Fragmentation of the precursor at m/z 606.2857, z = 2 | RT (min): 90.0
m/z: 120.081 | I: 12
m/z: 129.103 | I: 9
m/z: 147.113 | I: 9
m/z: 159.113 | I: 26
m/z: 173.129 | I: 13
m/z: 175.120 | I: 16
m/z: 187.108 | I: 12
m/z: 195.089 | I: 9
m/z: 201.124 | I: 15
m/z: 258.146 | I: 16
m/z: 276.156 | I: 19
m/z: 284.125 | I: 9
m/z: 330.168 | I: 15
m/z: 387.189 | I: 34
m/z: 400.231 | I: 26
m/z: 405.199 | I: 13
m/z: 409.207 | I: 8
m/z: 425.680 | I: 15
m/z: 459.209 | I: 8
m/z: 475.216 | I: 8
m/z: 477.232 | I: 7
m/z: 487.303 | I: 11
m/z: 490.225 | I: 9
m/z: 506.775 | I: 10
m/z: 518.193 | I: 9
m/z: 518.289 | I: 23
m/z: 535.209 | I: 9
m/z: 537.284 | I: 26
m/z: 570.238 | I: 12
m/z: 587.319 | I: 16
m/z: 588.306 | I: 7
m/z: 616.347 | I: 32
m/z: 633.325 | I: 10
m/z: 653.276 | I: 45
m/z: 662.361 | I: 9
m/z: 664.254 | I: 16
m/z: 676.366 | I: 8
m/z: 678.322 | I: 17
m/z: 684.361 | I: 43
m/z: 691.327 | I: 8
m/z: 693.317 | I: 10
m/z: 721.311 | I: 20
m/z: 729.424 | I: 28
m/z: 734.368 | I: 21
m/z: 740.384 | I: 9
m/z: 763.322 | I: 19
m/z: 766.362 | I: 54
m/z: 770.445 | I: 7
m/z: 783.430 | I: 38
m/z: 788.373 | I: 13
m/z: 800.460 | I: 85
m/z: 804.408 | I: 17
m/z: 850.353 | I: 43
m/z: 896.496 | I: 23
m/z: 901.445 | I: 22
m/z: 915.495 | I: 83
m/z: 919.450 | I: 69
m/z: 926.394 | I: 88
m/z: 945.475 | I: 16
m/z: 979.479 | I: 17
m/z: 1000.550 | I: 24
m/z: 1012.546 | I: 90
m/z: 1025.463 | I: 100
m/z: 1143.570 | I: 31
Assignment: SVVC(cam)IDEFDK (0.99)
Modified residues: carbamidomethylation on C4
Formula: C52H82N12O19S
Bond coverage: 6 of 9
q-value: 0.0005
Organism: Toxoplasma gondii
Order taken from the database: S1-V2, D6-E7, F8-D9
Labelled peaks:
m/z: 120.081 | I: 12 "imm. F"
m/z: 129.103 | I: 9 "y1-H2O"
m/z: 147.113 | I: 9 "y1"
m/z: 159.113 | I: 26 "a2"
m/z: 173.129 | I: 13 "n/a"
m/z: 175.120 | I: 16 "n/a"
m/z: 187.108 | I: 12 "b2"
m/z: 195.089 | I: 9 "n/a"
m/z: 201.124 | I: 15 "n/a"
m/z: 258.146 | I: 16 "n/a"
m/z: 276.156 | I: 19 "n/a"
m/z: 284.125 | I: 9 "n/a"
m/z: 330.168 | I: 15 "n/a"
m/z: 387.189 | I: 34 "n/a"
m/z: 400.231 | I: 26 "n/a"
m/z: 405.199 | I: 13 "n/a"
m/z: 409.207 | I: 8 "y3"
m/z: 425.680 | I: 15 "n/a"
m/z: 459.209 | I: 8 "n/a"
m/z: 475.216 | I: 8 "n/a"
m/z: 477.232 | I: 7 "n/a"
m/z: 487.303 | I: 11 "n/a"
m/z: 490.225 | I: 9 "n/a"
m/z: 506.775 | I: 10 "n/a"
m/z: 518.193 | I: 9 "internal-C(cam)IDE"
m/z: 518.289 | I: 23 "n/a"
m/z: 535.209 | I: 9 "n/a"
m/z: 537.284 | I: 26 "n/a"
m/z: 570.238 | I: 12 "n/a"
m/z: 587.319 | I: 16 "n/a"
m/z: 588.306 | I: 7 "n/a"
m/z: 616.347 | I: 32 "n/a"
m/z: 633.325 | I: 10 "n/a"
m/z: 653.276 | I: 45 "y5"
m/z: 662.361 | I: 9 "n/a"
m/z: 664.254 | I: 16 "n/a"
m/z: 676.366 | I: 8 "n/a"
m/z: 678.322 | I: 17 "n/a"
m/z: 684.361 | I: 43 "n/a"
m/z: 691.327 | I: 8 "n/a"
m/z: 693.317 | I: 10 "n/a"
m/z: 721.311 | I: 20 "n/a"
m/z: 729.424 | I: 28 "n/a"
m/z: 734.368 | I: 21 "n/a"
m/z: 740.384 | I: 9 "n/a"
m/z: 763.322 | I: 19 "n/a"
m/z: 766.362 | I: 54 "y6"
m/z: 770.445 | I: 7 "n/a"
m/z: 783.430 | I: 38 "n/a"
m/z: 788.373 | I: 13 "n/a"
m/z: 800.460 | I: 85 "n/a"
m/z: 804.408 | I: 17 "n/a"
m/z: 850.353 | I: 43 "n/a"
m/z: 896.496 | I: 23 "n/a"
m/z: 901.445 | I: 22 "n/a"
m/z: 915.495 | I: 83 "n/a"
m/z: 919.450 | I: 69 "n/a"
m/z: 926.394 | I: 88 "y7"
m/z: 945.475 | I: 16 "n/a"
m/z: 979.479 | I: 17 "n/a"
m/z: 1000.550 | I: 24 "n/a"
m/z: 1012.546 | I: 90 "n/a"
m/z: 1025.463 | I: 100 "y8"
m/z: 1143.570 | I: 31 "n/a"

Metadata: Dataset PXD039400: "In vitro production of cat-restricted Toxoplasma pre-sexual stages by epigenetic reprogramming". Species listed for the study: Homo sapiens and Toxoplasma gondii RH. The sample: strain: RH AP2XII-1 mAID / AP2XI-2 mAID; material: infected human foreskin fibroblast cells; genotype: AP2XII-1 and AP2XI-2 conditional double knockdown (auxin-inducible degron); treatment: indole-3-acetic acid (AP2 depletion); time: 48 h; medium: DMEM with 10% fetal bovine serum. Digestion protease: trypsin. Analysis was carried out on Q Exactive HF.